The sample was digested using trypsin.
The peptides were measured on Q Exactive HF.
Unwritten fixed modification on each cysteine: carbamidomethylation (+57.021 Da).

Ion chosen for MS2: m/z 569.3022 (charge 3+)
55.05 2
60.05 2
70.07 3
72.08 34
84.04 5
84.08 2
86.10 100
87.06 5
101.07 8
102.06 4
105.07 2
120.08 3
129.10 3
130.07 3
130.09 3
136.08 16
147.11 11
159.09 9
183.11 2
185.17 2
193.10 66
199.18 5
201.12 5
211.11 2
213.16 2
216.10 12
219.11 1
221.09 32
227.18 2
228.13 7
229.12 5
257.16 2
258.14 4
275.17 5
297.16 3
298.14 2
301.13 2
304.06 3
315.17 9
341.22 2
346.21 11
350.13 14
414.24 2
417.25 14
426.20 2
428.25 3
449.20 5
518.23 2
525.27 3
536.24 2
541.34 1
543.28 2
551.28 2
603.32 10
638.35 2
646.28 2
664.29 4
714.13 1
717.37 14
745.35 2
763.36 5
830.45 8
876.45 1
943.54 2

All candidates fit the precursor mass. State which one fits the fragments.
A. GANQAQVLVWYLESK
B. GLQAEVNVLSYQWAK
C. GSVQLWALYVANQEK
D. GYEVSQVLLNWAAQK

Choose D, GYEVSQVLLNWAAQK. Matched fragment ions of the b and y series: 1 for A, 1 for B, 1 for C and 15 for D.

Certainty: 99%
Matched peaks:
147.11,y1+
275.17,y2+
346.21,y3+
417.25,y4+
603.32,y5+
717.37,y6+
830.45,y7+
943.54,y8+
221.09,b2+
350.13,b3+
449.20,b4+
536.24,b5+
664.29,b6+
763.36,b7+
876.45,b8+
129.10,y1-H2O+
130.09,y1-NH3+
257.16,y2-H2O+
258.14,y2-NH3+
518.23,b5-H2O+
646.28,b6-H2O+
745.35,b7-H2O+
193.10,a2+
185.17,VL-CO internal
199.18,LL-CO internal
201.12,EV-CO internal
211.11,EV-H2O internal
213.16,VL internal
216.10,SQ internal
227.18,LL internal
228.13,QV internal
229.12,EV internal
297.16,VSQ-H2O internal
301.13,NW internal
315.17,VSQ internal
341.22,QVL internal
414.24,VSQV internal
428.25,SQVL internal
60.05,imm(S)
72.08,imm(V)
84.04,imm(E-H2O)
84.08,imm(K-NH3)
86.10,imm(L/I)
87.06,imm(N)
101.07,imm(Q)
102.06,imm(E)
136.08,imm(Y)
159.09,imm(W)